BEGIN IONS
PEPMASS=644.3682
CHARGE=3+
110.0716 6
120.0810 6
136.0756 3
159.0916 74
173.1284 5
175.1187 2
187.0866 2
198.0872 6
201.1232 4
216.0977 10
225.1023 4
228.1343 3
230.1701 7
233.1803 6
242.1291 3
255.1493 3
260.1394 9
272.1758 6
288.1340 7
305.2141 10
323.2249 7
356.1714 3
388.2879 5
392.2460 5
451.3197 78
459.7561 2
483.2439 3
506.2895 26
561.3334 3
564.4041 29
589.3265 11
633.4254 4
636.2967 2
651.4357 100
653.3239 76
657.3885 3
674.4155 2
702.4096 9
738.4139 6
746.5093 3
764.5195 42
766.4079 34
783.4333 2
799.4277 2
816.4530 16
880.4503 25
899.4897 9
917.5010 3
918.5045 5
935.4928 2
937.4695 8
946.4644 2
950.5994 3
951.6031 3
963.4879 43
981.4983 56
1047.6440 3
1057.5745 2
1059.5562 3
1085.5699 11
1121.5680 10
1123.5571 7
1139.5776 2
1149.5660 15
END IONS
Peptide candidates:
#1 (tmtpro)-SNM(ox)LNTWISLK(tmtpro) | secure
Mass error: -0.8 ppm
Bonds covered: 10 of 10
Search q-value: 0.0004
Source protein: Multifunctional protein ADE2 isoform X1 (PAICS, A0A9F2KTK4)
Taxon: Python bivittatus
Stretches of unproven order: none
Fragment matches: {"451.3197": "y1", "564.4041": "y2", "651.4357": "y3", "764.5195": "y4", "950.5994": "y5", "392.2460": "b1", "506.2895": "b2", "653.3239": "b3", "766.4079": "b4", "880.4503": "b5", "981.4983": "b6", "633.4254": "y3-H2O", "746.5093": "y4-H2O", "589.3265": "b3-CH4SO", "636.2967": "b3-NH3", "702.4096": "b4-CH4SO", "816.4530": "b5-CH4SO", "917.5010": "b6-CH4SO", "963.4879": "b6-H2O", "1149.5660": "b7-H2O", "738.4139": "a4", "173.1284": "internal IS-CO", "198.0872": "internal NT-H2O", "201.1232": "internal IS", "216.0977": "internal NT", "228.1343": "internal LN", "260.1394": "internal TW-CO", "288.1340": "internal TW", "159.0916": "imm(W)", "305.2141": "tag ion"}

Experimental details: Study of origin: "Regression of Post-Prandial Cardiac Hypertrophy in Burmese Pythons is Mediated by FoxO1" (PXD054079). Sample origin: Python bivittatus. Recorded for this sample: material: heart ventricle tissue; mixed: pooled feeding timepoints (TMT multiplex). Proteins were subjected to digestion with trypsin. Instrument used: Q Exactive HF-X. Where isotope peaks gave a fragment's charge, it was converted to its singly charged m/z.